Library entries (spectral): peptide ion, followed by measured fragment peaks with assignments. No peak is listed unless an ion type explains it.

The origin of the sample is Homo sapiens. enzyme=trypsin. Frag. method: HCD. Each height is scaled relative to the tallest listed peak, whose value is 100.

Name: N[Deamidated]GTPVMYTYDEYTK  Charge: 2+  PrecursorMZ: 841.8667
102.055	9	immonium E
129.102	14	y1-H2O
130.086	5	y1-NH3
136.076	20	immonium Y
147.113	13	y1
169.134	61	internal PV-CO
171.113	6	internal TP-CO
173.056	9	b2
181.098	4	internal TP-H2O
197.129	61	internal PV
199.108	6	internal TP
217.082	4	internal DE-CO
245.076	4	internal DE
246.107	8	a3
248.160	9	y2
256.092	7	b3-H2O
274.103	18	b3
328.171	19	internal PVM
353.146	12	b4-H2O
371.156	4	b4
411.225	11	y3
442.231	4	a5
452.214	23	b5-H2O
470.225	14	b5
491.234	4	internal PVMY
522.259	4	y4-H2O
540.268	13	y4
583.254	12	b6-H2O
601.262	7	b6
655.295	11	y5
696.312	6	y11-H2O²⁺
705.318	66	y11²⁺
746.314	7	b7-H2O
755.840	5	y12²⁺
764.330	4	b7
775.847	6	y13-NH3²⁺
818.358	21	y6
832.864	18	prec-H2O²⁺
919.404	46	y7
1082.467	69	y8
1213.509	100	y9
1312.579	21	y10
1409.629	29	y11
How sure: confident

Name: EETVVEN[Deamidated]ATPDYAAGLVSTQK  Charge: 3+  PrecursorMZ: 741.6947
129.066	7	internal AG
129.103	31	y1-H2O
130.087	11	y1-NH3
136.076	71	immonium Y
147.113	18	y1
171.149	9	internal VV-CO
173.129	15	internal TV-CO
185.093	15	internal PD-CO
199.108	5	internal TP
199.145	8	internal VV
201.123	12	internal TV
207.113	10	internal YA-CO
213.087	84	internal PD
229.119	17	internal VE
230.113	16	internal TQ
231.098	13	a2
235.108	5	internal YA
241.082	26	b2-H2O
242.150	15	internal AGL
257.161	12	y2-H2O
258.144	28	y2-NH3
259.093	17	b2
270.109	10	internal N[Deamidated]AT-H2O
275.172	16	y2
288.119	9	internal N[Deamidated]AT
296.124	9	internal TPD-H2O
299.135	5	internal STQ-H2O
314.135	15	internal TPD
317.145	4	internal STQ
342.130	56	b3-H2O
360.141	11	b3
376.150	33	internal PDY
376.219	31	y3
415.182	4	internal VEN[Deamidated]A
417.165	4	internal EN[Deamidated]AT
441.198	58	b4-H2O
445.240	14	y4-H2O
447.187	13	internal PDYA
459.206	9	b4
463.251	77	y4
518.226	9	internal PDYAA
540.265	16	b5-H2O
562.319	67	y5
625.329	4	y12²⁺
669.311	10	b6-H2O
675.406	23	y6
732.425	100	y7
803.463	69	y8
873.385	5	b8
874.504	27	y9
1037.560	12	y10
1152.592	11	y11
1186.516	5	b11
1249.651	15	y12
How sure: confident